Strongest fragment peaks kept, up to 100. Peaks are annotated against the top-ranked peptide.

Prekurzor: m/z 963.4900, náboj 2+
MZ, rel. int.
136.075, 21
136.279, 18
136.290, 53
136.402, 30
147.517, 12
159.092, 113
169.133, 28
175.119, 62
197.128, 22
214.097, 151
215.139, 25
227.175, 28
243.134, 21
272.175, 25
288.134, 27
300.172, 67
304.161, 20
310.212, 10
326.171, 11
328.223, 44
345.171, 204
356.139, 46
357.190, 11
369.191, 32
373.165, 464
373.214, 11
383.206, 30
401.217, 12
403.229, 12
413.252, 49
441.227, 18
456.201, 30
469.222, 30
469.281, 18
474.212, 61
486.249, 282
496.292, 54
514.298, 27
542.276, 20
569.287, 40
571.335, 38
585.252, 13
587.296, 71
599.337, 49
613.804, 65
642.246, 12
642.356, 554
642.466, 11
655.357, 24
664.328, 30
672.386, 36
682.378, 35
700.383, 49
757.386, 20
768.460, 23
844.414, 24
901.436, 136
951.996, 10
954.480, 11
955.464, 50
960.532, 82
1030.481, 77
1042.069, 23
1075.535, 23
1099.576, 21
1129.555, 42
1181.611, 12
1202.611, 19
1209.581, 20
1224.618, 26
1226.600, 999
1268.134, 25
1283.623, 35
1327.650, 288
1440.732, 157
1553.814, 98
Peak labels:
ion	m/z
y12	1226.60
y6	642.36
b2	373.17
y13	1327.65
b3	486.25
a2	345.17
y14	1440.73
y9	901.44
W immonium	159.09
y15	1553.81
y10	1030.48
internal WL	300.17
y12++	613.80
y1	175.12
b4	599.34
internal WLL	413.25
b5	700.38
internal LLT	328.22
y11	1129.56
a4	571.34
a5	672.39
b5-H2O	682.38
y13++	664.33
internal LL	227.18
internal PV-CO	169.13
internal WLLT	514.30
internal LT	215.14
internal WL-CO	272.18
y8	844.41
internal PV	197.13
y2	304.16
y12-NH3	1209.58
y7	757.39
internal PVEGSD	585.25
y3	403.23
internal PVE	326.17
p-H2O++	954.48
internal LLT-H2O	310.21
Plausible peptides: {"WWLLTPVEGSDPAAVER": "99%"}
Modifications: none
Formula: C89H132N22O26
Calculated monoisotopic mass: 1924.9683 Da
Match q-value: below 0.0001
From protein: prephenate dehydrogenase (Pden_1408, A1B1W5)
Protein's organism: Paracoccus denitrificans
Observed mass: 1924.965 Da

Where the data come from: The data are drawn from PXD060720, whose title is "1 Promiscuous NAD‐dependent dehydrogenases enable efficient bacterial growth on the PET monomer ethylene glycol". The origin of the sample is Paracoccus denitrificans SD1. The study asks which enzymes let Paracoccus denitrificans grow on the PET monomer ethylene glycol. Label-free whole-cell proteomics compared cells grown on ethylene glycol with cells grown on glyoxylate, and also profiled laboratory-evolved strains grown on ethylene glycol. Recorded for this sample: material: cells. Digestion of the proteins employed trypsin. Fragmentation: HCD; instrument: Orbitrap Exploris 480.